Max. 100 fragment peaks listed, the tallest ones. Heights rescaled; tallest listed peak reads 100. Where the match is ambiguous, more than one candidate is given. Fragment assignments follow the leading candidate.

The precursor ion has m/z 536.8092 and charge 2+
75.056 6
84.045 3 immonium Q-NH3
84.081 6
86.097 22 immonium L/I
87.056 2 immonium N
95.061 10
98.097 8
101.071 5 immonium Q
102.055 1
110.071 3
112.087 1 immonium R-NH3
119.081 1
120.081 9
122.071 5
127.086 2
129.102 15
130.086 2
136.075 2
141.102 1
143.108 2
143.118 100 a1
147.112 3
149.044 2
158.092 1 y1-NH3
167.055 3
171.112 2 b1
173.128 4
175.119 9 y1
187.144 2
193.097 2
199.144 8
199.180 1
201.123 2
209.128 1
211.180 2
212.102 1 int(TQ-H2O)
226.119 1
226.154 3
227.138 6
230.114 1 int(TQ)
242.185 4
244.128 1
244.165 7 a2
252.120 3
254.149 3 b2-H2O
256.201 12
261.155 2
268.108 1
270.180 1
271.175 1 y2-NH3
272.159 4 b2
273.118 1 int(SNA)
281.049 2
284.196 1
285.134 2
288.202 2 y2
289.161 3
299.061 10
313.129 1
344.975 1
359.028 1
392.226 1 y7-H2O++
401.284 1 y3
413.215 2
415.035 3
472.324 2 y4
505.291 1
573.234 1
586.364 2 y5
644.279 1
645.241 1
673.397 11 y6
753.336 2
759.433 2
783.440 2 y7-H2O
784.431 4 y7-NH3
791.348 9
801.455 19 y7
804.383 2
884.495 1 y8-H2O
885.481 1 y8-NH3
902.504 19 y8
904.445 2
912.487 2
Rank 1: (+57.02)-ITQSNAILR [0.80]; or (+57.02)-LTQSNAILR [0.05]
Leucine and isoleucine cannot be told apart here.

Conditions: Sample details: material: liver. Protease: trypsin. Fragmented by HCD.